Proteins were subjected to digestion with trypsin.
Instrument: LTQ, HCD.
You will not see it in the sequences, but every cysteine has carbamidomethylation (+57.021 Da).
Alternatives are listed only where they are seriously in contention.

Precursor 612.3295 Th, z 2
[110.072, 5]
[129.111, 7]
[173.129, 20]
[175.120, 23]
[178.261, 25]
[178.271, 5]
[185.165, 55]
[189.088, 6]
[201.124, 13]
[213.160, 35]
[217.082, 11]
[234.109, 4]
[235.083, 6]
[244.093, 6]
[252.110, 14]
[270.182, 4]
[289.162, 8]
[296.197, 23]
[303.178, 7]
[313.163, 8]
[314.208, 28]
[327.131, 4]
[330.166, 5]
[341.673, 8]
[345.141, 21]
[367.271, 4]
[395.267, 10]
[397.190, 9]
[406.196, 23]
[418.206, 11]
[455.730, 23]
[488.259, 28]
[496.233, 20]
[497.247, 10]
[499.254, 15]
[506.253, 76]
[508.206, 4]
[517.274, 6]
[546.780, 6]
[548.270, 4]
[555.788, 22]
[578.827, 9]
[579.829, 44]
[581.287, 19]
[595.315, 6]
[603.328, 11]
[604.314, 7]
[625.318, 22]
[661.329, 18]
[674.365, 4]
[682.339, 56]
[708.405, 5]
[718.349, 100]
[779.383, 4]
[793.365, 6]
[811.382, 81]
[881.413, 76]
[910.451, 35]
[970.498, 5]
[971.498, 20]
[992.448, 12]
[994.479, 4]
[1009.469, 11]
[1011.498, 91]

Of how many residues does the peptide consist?
12 amino acid residues.

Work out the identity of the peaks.
175.120 → y1 +R
488.259 → y5
625.318 → y6 +H
313.163 → y6^2+
682.339 → y7 +G
341.673 → y7^2+
811.382 → y8 +E
406.196 → y8^2+
910.451 → y9 +V
455.730 → y9^2+
1011.498 → y10 +T
506.253 → y10^2+
555.788 → y11^2+ +V
213.160 → b2 +LV
314.208 → b3 +T
793.365 → y8-H2O
397.190 → y8-H2O^2+
994.479 → y10-NH3
497.247 → y10-H2O^2+
546.780 → y11-H2O^2+
296.197 → b3-H2O
395.267 → b4-H2O
185.165 → a2
603.328 → p-H2O^2+
173.129 → internal VT-CO
201.124 → internal VT
252.110 → internal GHG
330.166 → internal TVE
110.072 → H immonium

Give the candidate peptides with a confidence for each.
LVTVEGHGNAAR 99%
Probable second peptide in the scan: TDQYGGSVENR, charge 2, m/z 613.28; its peaks: b2 217.082, y2 289.162, b3 345.141, y3 418.206, b4 508.206, y4 517.274, y6 661.329, y7 718.349, y8 881.413, y9 1009.469